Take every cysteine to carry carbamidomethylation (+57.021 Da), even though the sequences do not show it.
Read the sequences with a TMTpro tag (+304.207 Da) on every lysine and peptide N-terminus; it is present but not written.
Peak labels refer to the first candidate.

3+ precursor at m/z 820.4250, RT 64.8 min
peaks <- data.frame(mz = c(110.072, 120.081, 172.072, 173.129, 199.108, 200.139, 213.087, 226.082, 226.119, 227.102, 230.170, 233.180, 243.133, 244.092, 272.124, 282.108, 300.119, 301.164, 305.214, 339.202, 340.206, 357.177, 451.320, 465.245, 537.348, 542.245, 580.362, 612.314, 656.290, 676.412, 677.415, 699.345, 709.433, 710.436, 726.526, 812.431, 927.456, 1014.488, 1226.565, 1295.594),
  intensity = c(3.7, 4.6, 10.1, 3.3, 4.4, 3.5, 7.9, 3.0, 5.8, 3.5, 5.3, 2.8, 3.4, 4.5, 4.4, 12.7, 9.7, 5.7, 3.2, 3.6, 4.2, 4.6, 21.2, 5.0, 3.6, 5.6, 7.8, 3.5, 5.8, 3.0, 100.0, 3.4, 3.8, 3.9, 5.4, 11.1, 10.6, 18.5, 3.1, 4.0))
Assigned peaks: 451.320: y1, 580.362: y2, 677.415: y3, 465.245: b1, 612.314: b2, 699.345: b3, 812.431: b4, 927.456: b5, 1014.488: b6, 1226.565: b8, 1295.594: b9-H2O, 199.108: int(PE-CO), 213.087: int(PD), 226.082: int(EN-H2O), 227.102: int(PE), 243.133: int(LE), 244.092: int(EN), 282.108: int(DSP-H2O), 300.119: int(DSP), 357.177: int(LEN), 542.245: int(PDSLE), 656.290: int(PDSLEN), 120.081: imm(F), 305.214: tag ion
Call: CFSIDSPDSLENIPEK
Match probability: 99%
Close rivals: none
Calculated monoisotopic mass: 2458.2547 Da
Precursor mass error: -0.6 ppm
Matched intensity: 78%
Bonds covered: 10 of 15

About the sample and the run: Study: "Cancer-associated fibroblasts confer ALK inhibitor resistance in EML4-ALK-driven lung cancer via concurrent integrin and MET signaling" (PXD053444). The biological source of the sample is Homo sapiens. Conditions of this sample: run type: fraction series; extract: whole proteome (no phospho-enrichment); tmt channels: vehicle (DMSO) or ALK inhibitor (AL1), monoculture or coculture with fibroblasts, 4 replicates each; fraction: 11. Peptides were produced with trypsin as the protease. Acquired on Q Exactive with HCD.